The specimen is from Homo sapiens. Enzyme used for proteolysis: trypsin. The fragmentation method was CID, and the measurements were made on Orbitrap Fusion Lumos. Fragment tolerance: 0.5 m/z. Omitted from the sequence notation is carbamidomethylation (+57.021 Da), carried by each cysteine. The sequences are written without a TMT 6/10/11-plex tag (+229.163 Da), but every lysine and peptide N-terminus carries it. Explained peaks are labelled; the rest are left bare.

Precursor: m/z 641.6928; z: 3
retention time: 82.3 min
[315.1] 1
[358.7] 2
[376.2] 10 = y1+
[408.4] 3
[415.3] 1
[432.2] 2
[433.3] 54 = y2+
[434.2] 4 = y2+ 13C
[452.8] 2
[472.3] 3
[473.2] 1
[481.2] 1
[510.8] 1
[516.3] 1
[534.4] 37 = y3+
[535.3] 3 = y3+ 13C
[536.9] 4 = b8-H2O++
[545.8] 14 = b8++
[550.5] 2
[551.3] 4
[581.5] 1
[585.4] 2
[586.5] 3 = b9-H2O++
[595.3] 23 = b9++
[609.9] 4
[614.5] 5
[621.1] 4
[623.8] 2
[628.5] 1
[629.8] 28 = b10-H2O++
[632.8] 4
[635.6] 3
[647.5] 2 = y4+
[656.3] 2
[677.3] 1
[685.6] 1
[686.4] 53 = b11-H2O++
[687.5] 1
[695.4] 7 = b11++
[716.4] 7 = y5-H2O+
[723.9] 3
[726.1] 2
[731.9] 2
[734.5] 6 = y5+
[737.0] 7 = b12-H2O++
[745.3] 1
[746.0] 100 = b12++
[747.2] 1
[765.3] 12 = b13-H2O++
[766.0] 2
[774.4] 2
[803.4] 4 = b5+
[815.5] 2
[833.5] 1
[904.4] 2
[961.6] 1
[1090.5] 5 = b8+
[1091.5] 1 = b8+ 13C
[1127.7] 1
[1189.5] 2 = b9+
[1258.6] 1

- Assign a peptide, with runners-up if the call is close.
  QNLAM[Oxidation]TGEVSLTGK (99%)

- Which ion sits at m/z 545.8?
  m/z 545.8, ion b8++, the first 8 residues (QNLAMTGE), charge 2+.

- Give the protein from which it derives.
  Lon protease homolog, mitochondrial (LONP1, P36776), residues 875 to 888.